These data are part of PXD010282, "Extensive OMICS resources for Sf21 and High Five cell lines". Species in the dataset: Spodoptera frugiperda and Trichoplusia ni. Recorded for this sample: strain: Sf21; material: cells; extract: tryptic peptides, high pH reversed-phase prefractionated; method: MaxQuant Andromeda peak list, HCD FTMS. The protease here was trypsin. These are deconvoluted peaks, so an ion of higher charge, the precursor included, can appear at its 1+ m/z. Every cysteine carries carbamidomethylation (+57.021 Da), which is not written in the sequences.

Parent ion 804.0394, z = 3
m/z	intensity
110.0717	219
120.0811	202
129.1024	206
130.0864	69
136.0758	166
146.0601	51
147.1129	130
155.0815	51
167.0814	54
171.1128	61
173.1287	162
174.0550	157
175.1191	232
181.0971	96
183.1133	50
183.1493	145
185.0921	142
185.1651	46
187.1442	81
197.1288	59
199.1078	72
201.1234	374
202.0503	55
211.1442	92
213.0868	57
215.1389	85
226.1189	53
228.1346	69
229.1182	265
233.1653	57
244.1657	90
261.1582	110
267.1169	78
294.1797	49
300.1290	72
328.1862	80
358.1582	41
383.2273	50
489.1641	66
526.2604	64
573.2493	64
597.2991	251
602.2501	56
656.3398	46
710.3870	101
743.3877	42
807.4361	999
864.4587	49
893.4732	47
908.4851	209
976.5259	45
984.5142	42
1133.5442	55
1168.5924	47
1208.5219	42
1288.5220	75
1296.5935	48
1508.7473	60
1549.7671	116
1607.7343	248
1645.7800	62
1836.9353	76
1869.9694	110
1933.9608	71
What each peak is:
175.1191	y1
526.2604	y4
597.2991	y5
710.3870	y6
807.4361	y7
908.4851	y8
1508.7473	y13
213.0868	b2
489.1641	b4
602.2501	b5
185.0921	a2
383.2273	int. TPLA
110.0717	immonium H
136.0758	immonium Y
Best candidate: DPM[+15.9949]ELYHGPEW[+31.9898]VTPLATSYR (80%)